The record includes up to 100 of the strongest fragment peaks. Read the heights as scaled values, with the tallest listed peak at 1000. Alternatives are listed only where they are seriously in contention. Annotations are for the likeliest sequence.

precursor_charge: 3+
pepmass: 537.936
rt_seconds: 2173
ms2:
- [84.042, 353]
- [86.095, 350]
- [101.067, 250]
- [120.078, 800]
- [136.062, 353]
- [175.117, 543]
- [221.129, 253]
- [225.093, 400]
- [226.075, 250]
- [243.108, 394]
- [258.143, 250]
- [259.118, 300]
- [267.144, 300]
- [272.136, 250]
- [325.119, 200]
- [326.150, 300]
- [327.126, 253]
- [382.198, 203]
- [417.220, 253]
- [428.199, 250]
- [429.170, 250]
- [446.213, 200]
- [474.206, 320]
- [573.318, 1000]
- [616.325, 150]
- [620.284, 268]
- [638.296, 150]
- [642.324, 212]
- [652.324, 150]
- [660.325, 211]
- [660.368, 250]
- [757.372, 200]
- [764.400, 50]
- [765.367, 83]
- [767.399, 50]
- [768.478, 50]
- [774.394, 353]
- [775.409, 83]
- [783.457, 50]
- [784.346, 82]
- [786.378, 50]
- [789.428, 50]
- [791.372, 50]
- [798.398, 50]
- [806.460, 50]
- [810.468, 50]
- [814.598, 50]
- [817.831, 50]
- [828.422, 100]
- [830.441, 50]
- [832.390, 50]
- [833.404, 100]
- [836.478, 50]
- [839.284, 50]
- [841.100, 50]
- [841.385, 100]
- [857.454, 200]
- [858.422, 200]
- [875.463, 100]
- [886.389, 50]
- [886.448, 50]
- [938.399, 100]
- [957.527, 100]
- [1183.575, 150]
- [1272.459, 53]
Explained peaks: 175.117 = y1, 417.220 = y3, 573.318 = y5, 660.325 = y6, 774.394 = y7, 875.463 = y8, 243.108 = b2, 638.296 = b5, 272.136 = y2-NH3, 642.324 = y6-H2O, 757.372 = y7-NH3, 857.454 = y8-H2O, 858.422 = y8-NH3, 225.093 = b2-H2O, 226.075 = b2-NH3, 326.150 = b3-H2O, 327.126 = b3-NH3, 474.206 = b4-NH3, 620.284 = b5-H2O, 84.042 = imm Q-NH3, 120.078 = imm F, 775.409 = y7 13C
Leading candidate: QNTFFVTNSGVQNR [very strong]
Modified residues: none
Chemical formula: C69H106N22O23
Monoisotopic mass: 1610.7801 Da
Explained intensity: 56%
Backbone bonds with an ion: 8 of 13
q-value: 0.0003
Observed mass: 1610.786 Da
Stretches of unproven order: Q1-N2, T3-F5, G10-V11, Q12-N13

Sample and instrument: The proteins had been digested by trypsin.